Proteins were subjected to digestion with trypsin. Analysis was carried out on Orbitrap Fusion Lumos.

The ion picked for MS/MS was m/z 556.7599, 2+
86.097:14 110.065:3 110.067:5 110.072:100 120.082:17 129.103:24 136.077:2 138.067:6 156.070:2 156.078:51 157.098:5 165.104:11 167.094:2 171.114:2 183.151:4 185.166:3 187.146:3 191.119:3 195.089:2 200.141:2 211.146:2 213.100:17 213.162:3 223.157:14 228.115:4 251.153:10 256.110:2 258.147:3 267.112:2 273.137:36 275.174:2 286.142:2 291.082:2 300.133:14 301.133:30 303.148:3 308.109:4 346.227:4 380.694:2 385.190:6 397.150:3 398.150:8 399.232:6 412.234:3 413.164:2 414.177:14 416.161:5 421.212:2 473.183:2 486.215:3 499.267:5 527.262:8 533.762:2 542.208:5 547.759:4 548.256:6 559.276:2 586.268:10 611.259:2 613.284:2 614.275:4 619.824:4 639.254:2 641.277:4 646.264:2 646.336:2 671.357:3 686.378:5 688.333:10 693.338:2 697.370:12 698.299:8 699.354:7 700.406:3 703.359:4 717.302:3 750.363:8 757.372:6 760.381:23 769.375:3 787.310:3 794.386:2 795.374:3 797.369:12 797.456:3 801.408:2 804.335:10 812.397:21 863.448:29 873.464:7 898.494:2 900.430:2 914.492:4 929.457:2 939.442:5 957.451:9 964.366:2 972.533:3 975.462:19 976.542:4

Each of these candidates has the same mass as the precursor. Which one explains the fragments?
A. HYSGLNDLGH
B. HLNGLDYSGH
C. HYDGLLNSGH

Option: C; peptide: HYDGLLNSGH. Matching b and y ions: 7 for A, 7 for B and 15 for C.

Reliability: 99%
Ion assignments:
156.078 → y1
213.100 → y2
300.133 → y3
414.177 → y4
527.262 → y5
697.370 → y7
812.397 → y8
975.462 → y9
301.133 → b2
416.161 → b3
473.183 → b4
586.268 → b5
699.354 → b6
900.430 → b8
957.451 → b9
138.067 → y1-H2O
195.089 → y2-H2O
397.150 → y4-NH3
794.386 → y8-H2O
398.150 → b3-H2O
939.442 → b9-H2O
273.137 → a2
671.357 → a6
929.457 → a9
547.759 → precursor-H2O²⁺
548.256 → precursor-NH3²⁺
171.114 → internal-GL
286.142 → internal-DGL
86.097 → imm. L/I
110.072 → imm. H
136.077 → imm. Y